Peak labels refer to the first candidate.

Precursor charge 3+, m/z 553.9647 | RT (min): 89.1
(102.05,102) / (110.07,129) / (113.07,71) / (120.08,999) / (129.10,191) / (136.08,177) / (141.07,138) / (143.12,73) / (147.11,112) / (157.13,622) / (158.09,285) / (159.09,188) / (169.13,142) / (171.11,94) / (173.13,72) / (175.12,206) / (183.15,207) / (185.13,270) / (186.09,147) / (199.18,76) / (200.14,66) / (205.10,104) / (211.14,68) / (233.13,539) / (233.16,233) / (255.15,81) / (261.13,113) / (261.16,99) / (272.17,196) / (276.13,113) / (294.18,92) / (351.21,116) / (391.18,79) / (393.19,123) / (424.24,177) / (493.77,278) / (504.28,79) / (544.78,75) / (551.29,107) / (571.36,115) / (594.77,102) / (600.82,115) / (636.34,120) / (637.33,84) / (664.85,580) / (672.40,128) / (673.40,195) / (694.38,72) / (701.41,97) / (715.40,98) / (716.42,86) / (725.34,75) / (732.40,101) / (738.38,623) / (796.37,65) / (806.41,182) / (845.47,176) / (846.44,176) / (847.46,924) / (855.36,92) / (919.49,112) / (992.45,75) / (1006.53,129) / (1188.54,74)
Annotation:
- Imm-E, 102.05
- Imm-F, 120.08
- a2, 157.13
- y1-NH3, 158.09
- y1, 175.12
- b2, 185.13
- int FGA, 276.13
- y6++, 351.21
- y9++, 493.77
- y10++, 551.29
- y11++, 600.82
- y12++, 636.34
- y13++, 664.85
- y6, 701.41
- y14++, 738.38
Rank 1: ALFGAVDGLDGEAIRR
Est. probability: 99%
Mods: none
Matched intensity: 40%
Bond coverage: 8 of 15
Protein's organism: Rhizobium johnstonii
Measured neutral mass: 1658.872 Da
Residues the ladder does not order: A1-L2, G8-D10, G11-R15

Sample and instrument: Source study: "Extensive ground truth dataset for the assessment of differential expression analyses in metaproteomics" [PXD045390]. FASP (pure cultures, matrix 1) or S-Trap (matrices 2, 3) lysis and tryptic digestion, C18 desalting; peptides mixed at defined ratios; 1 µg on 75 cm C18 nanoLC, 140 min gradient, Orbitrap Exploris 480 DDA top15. The protease here was trypsin. Instrument and fragmentation method: Orbitrap Exploris 480, HCD.